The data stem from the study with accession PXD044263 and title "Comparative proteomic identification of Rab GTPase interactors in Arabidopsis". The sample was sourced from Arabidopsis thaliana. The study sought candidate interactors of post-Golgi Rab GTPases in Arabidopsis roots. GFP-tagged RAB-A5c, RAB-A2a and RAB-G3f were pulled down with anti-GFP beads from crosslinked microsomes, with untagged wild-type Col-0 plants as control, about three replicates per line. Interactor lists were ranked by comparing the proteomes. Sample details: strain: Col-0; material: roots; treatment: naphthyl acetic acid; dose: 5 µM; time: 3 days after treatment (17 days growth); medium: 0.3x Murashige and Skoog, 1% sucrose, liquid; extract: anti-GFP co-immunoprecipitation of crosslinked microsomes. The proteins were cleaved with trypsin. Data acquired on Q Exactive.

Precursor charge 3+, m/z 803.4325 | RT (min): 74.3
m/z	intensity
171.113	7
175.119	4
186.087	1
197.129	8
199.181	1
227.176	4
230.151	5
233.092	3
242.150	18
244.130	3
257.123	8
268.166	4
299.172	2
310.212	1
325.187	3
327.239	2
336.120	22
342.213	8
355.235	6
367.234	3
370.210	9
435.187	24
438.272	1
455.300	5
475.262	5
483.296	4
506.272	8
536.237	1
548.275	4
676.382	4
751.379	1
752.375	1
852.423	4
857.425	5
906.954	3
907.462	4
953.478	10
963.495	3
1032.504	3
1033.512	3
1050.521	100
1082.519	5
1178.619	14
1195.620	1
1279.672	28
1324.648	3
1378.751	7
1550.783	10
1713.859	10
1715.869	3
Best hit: GALGALLVYD[Carbamidomethyl]VTKPTTFENVSR
Estimated probability: 90%
PTMs: carbamidomethylation on D10
Elemental formula: C108H174N28O34
Precursor error: +0.4 ppm
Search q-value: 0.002
Assigned peaks: 171.113: internal-LG | 175.119: y1 | 199.181: internal-LL-28 | 227.176: internal-LL | 230.151: internal-TK | 242.150: b3 | 299.172: b4 | 336.120: internal-YD[Carbamidomethyl] | 342.213: a5 | 355.235: internal-LGAL | 370.210: b5 | 435.187: internal-VYD[Carbamidomethyl] | 455.300: a6 | 475.262: y4 | 483.296: b6 | 536.237: internal-YD[Carbamidomethyl]VT | 548.275: internal-LVYD[Carbamidomethyl] | 751.379: y6 | 852.423: y7 | 857.425: y14(2+) | 906.954: y15(2+) | 907.462: y15(2+) isotope | 953.478: y8 | 963.495: y16(2+) | 1032.504: y9-18 | 1033.512: y9-17 | 1050.521: y9 | 1178.619: y10 | 1279.672: y11 | 1378.751: y12 | 1550.783: y13 | 1713.859: y14